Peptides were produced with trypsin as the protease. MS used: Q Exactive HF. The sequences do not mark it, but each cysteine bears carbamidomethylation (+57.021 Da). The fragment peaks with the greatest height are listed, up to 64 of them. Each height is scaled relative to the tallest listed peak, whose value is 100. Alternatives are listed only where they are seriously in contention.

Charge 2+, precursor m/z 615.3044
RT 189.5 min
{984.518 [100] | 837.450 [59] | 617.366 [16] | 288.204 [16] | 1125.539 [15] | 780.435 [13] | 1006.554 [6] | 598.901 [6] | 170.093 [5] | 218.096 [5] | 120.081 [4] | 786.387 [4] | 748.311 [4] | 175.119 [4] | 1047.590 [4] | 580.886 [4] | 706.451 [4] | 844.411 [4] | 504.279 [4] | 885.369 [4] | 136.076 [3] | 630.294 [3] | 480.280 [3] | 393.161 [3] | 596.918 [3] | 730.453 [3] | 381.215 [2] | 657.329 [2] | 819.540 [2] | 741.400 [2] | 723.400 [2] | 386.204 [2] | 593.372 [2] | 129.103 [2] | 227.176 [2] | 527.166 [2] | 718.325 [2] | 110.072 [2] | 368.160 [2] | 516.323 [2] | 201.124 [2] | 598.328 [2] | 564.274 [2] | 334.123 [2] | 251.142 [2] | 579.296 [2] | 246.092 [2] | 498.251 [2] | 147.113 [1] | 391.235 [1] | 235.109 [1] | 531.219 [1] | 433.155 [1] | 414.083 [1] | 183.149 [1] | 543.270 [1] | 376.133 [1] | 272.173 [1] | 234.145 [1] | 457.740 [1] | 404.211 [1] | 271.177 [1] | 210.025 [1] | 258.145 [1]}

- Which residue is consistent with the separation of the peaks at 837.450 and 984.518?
  Between the peaks lies a gap of 147.068, matching phenylalanine (F), for which the residue mass is 147.068.

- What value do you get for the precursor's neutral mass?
  1228.594 Da, calculated as (m/z − 1.00728) × 2.

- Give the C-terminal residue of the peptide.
  R (arginine).

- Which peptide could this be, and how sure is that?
  NMFGYITDLR
Confidence: 99%

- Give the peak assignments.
  175.119 y1
288.204 y2
504.279 y4
617.366 y5
780.435 y6
837.450 y7
984.518 y8
246.092 b2
393.161 b3
271.177 y2-NH3
386.204 y3-NH3
376.133 b3-NH3
433.155 b4-NH3
218.096 a2
368.160 int. FGY
120.081 immonium F
136.076 immonium Y

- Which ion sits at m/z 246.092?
  The peak at m/z 246.092 is b2: the first 2 residues (NM), charge 1+.

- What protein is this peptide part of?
  Elongation factor G, mitochondrial (BN1205_074200, V4YV42, Toxoplasma gondii), residues 828 to 837.